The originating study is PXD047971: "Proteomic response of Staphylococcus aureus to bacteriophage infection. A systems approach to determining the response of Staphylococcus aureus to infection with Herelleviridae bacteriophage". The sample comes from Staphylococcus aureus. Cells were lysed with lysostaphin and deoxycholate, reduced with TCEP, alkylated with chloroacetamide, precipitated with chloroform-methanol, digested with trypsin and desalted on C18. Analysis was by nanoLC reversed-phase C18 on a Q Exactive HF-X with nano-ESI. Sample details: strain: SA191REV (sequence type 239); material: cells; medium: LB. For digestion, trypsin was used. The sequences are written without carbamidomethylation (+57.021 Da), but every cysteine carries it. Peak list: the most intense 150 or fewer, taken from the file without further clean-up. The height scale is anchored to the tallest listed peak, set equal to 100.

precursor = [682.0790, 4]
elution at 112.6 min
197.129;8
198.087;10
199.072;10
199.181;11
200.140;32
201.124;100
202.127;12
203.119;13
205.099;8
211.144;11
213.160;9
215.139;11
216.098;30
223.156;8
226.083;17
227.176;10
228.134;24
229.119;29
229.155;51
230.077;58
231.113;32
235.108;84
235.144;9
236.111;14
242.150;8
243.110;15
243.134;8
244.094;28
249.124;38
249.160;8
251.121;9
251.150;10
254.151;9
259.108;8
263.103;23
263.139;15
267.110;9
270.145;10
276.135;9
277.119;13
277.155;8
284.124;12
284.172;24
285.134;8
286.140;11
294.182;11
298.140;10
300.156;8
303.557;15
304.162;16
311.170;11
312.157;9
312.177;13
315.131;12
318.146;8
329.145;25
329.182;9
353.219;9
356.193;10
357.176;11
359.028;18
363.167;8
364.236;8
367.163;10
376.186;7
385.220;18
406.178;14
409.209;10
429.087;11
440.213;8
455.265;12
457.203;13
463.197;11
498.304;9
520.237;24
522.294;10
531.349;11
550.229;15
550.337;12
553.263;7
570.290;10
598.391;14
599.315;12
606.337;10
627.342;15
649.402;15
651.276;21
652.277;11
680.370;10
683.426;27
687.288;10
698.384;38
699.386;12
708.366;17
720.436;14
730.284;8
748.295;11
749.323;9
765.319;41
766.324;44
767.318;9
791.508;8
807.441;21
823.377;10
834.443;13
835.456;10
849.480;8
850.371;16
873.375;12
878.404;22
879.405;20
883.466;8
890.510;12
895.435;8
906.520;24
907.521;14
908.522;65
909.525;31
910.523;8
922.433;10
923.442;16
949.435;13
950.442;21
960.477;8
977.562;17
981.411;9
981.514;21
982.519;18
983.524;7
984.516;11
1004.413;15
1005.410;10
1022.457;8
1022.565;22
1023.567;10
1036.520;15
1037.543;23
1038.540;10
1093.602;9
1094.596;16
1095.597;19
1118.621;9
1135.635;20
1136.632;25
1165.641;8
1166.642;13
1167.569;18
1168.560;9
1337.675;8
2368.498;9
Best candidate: EFFGSSQLSQFMDQANPLAELTHK, very likely, 90%
Chemical formula: C121H181N31O39S
Error: +0.6 ppm
Explained intensity: 21%
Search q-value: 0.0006
Protein: DNA-directed RNA polymerase subunit beta (rpoB, P60278)
Peak annotations: a2 (249.124), b2-H2O (259.108), b2 (277.119), y2 (284.172), int SQL-H2O (311.170), int DQA (315.131), int SQL (329.182), int SQF (363.167), y3 (385.220), b3-H2O (406.178), b4-H2O (463.197), y4 (498.304), b5-H2O (550.229), y5 (627.342), y6-H2O (680.370), y6 (698.384), y6 iso1 (699.386), b7-H2O (765.319), b8-H2O (878.404), b8-H2O iso1 (879.405), y8-H2O (890.510), y8 (908.522), y8 iso1 (909.525), y8 iso2 (910.523), y9 (1022.565), y9 iso1 (1023.567), y10 (1093.602)